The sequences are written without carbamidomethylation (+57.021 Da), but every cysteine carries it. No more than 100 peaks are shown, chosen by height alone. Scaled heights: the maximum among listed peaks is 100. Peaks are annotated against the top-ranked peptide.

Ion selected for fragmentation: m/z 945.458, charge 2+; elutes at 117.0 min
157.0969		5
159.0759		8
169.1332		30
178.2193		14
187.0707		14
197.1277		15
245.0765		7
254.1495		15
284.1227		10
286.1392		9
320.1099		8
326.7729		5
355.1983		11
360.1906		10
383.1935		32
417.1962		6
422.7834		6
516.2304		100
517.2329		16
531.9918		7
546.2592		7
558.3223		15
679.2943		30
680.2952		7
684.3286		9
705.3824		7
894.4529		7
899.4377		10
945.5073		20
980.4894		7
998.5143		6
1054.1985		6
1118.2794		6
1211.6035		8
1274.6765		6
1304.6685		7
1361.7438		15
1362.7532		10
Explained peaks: b2 at 157.0969, int. GE-CO at 159.0759, int. PV-CO at 169.1332, int. GE at 187.0707, int. PV at 197.1277, y2-H2O at 245.0765, int. PVG at 254.1495, b3 at 286.1392, y3 at 320.1099, int. VYP at 360.1906, int. PVGE at 383.1935, y5 at 516.2304, y5 13C at 517.2329, y6 at 679.2943, y6 13C at 680.2952, b9 at 899.4377, b10-H2O at 980.4894, b10 at 998.5143
Best candidate: GVEVTDNALVNVYPVGED
Confidence: 0.90
Monoisotopic mass: 1888.9054 Da
Backbone bonds with an ion: 7 of 17
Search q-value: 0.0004
From protein: Retinoid isomerohydrolase (RPE65, Q16518)
Residues: 125-142
Taxon: Homo sapiens
Measured neutral mass: 1888.901 Da
Peptide ends: one end was not made by the enzyme

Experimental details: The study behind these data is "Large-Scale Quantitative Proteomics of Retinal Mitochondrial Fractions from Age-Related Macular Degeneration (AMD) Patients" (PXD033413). This sample is of Homo sapiens origin. Experimental condition: material: retinal pigment epithelium, organelle-enriched fraction; clinical group: no AMD (Minnesota Grading System stage 1). Proteins were subjected to digestion with trypsin. MS instrument: Orbitrap Fusion Lumos.